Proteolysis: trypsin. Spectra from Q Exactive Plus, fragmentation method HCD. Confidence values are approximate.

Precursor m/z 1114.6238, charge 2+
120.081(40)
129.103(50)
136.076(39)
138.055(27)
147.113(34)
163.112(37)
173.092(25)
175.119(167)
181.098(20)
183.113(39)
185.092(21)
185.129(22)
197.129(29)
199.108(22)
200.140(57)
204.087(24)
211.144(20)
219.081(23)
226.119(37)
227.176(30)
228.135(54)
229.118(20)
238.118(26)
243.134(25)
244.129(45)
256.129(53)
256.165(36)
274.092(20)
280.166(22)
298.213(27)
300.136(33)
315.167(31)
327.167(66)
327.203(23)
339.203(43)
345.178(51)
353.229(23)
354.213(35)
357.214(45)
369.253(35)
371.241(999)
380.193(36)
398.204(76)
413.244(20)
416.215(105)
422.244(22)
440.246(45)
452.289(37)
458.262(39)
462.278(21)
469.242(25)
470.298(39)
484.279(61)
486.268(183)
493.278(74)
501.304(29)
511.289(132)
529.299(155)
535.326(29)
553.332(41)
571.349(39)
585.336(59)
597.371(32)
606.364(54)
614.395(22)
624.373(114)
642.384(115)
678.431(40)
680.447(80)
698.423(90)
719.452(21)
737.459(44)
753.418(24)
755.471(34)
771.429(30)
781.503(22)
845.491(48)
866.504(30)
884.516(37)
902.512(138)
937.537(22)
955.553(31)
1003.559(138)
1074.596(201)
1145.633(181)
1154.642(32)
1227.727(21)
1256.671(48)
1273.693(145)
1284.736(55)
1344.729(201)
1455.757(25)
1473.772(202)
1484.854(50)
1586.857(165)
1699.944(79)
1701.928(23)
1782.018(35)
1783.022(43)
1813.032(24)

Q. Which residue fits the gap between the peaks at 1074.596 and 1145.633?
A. Gap 71.037: alanine (A), residue mass 71.037.

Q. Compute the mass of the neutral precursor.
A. 2227.233 Da, which is the difference m/z − 1.00728 multiplied by 2.

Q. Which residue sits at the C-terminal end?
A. R, that is, arginine.

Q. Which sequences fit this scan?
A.
1. ATTAALLLEAQAATGFLVDPVR - almost certain

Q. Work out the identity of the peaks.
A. {"y3": 371.241, "y14": 1473.772, "y13": 1344.729, "y10": 1074.596, "y4": 486.268, "y11": 1145.633, "y1": 175.119, "y15": 1586.857, "b6": 529.299, "y12": 1273.693, "y9": 1003.559, "y8": 902.512, "b6-H2O": 511.289, "b7": 642.384, "b7-H2O": 624.373, "b5": 416.215, "y6": 698.423, "y16": 1699.944, "b5-H2O": 398.204, "b4-H2O": 327.167, "y5": 585.336, "b3-H2O": 256.129, "b4": 345.178, "y12-NH3": 1256.671, "y7": 845.491, "internal-TAAL": 357.214, "internal-TAA": 244.129, "b8-H2O": 737.459, "Imm-F": 120.081, "b9": 884.516, "internal-TAA-H2O": 226.119, "internal-AAL": 256.165, "y3-NH3": 354.213, "internal-AALL": 369.253, "b8": 755.471, "b12": 1154.642, "b10": 955.553, "internal-LL": 227.176, "b9-H2O": 866.504, "internal-PV": 197.129, "a6": 501.304, "internal-ALL": 298.213, "y4-NH3": 469.242, "y14-H2O": 1455.757, "b2": 173.092, "internal-LE": 243.134, "y17": 1813.032, "y3-H2O": 353.229, "b10-H2O": 937.537, "internal-AL": 185.129}